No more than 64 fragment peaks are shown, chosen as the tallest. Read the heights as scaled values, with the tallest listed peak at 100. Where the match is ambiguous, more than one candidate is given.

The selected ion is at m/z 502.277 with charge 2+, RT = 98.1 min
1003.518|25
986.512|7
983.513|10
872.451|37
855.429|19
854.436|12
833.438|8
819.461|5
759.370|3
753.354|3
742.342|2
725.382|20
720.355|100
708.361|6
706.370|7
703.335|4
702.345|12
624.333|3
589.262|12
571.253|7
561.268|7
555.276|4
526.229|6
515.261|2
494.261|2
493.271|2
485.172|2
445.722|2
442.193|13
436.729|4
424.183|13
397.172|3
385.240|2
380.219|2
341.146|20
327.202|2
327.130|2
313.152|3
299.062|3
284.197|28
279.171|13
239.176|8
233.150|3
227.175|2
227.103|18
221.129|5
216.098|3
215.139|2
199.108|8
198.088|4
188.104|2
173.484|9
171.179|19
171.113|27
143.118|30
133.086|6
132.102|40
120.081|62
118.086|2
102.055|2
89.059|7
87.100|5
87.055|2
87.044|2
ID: GLLPENTFI (prob. 99%)
Share of listed intensity explained: 73%; Species: Homo sapiens; Observed mass: 1002.539 Da; Stretches of unproven order: G1-L2, P4-E5
Explained peaks:
- y6+, 720.36
- imm F, 120.08
- y1+, 132.10
- b8+, 872.45
- a2+, 143.12
- b3+, 284.20
- b2+, 171.11
- PEN internal, 341.15
- b7+, 725.38
- b8-NH3+, 855.43
- PE internal, 227.10
- y2+, 279.17
- PENT internal, 442.19
- PENTF internal, 589.26
- y6-H2O+, 702.35
- b8-H2O+, 854.44
- y7+, 833.44
- PE-CO internal, 199.11
- b7-NH3+, 708.36
- y6-NH3+, 703.34
- NT-H2O internal, 198.09
- NT internal, 216.10
- b6+, 624.33
- y3+, 380.22
- LL internal, 227.18
- NT-CO internal, 188.10
- precursor-H2O++, 493.27
- imm N, 87.06
- imm E, 102.06
- y4+, 494.26

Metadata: Taxon: Homo sapiens. Conditions of this sample: run type: fraction series; strain: SK-N-MC expressing HLA-A*02:01; material: cells; health: Ewing sarcoma; treatment: untreated; extract: HLA class I peptides (bb7.2 immunoprecipitation); fraction: 2. No digest: the peptides were measured without adding a protease. Note that the instrument was Orbitrap Fusion.